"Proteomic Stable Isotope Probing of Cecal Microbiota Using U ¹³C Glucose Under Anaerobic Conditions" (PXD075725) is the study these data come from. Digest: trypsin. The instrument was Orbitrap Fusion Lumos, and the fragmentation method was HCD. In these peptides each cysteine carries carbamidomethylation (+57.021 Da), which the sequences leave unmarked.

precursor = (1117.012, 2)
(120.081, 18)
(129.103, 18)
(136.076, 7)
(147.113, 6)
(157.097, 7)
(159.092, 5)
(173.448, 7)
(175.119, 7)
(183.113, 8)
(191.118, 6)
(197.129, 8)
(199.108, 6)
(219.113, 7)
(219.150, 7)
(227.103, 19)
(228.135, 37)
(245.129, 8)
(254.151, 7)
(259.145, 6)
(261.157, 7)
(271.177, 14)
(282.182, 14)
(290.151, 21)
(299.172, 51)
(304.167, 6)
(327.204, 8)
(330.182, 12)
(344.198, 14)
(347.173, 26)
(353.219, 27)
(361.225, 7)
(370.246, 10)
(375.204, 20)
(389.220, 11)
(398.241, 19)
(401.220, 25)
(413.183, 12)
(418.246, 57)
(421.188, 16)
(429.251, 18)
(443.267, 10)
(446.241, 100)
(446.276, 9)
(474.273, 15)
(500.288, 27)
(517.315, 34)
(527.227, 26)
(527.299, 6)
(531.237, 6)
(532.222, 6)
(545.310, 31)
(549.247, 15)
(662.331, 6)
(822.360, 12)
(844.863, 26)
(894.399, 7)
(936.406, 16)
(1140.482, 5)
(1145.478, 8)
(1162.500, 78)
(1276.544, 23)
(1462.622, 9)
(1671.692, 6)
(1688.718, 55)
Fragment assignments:
147.113  y(1) +K
261.157  y(2) +N
421.188  y(3) +C
549.247  y(4) +Q
662.331  y(5) +I
822.360  y(6) +C
936.406  y(7) +N
1162.500  y(9) +PE
1276.544  y(10) +N
1462.622  y(11) +W
1688.718  y(13) +PE
844.863  y(13)++
894.399  y(14)++ +V
157.097  b(2) +GV
228.135  b(3) +A
299.172  b(4) +A
446.241  b(5) +F
545.310  b(6) +V
531.237  y(4)-H2O
532.222  y(4)-NH3
1145.478  y(9)-NH3
1671.692  y(13)-NH3
527.299  b(6)-H2O
129.103  a(2)
271.177  a(4)
418.246  a(5)
517.315  a(6)
191.118  int. AF-CO
197.129  int. VP
199.108  int. PE-CO
219.113  int. AF
227.103  int. PE
290.151  int. AAF
344.198  int. FVP
389.220  int. VAAF
413.183  int. PEW
527.227  int. PEWN
120.081  imm. F
159.092  imm. W
Best candidate: GVAAFVPEWNPENCIQCNK (prob. 99%)
Modified residues: only the fixed ones
Bonds covered: 15 of 18
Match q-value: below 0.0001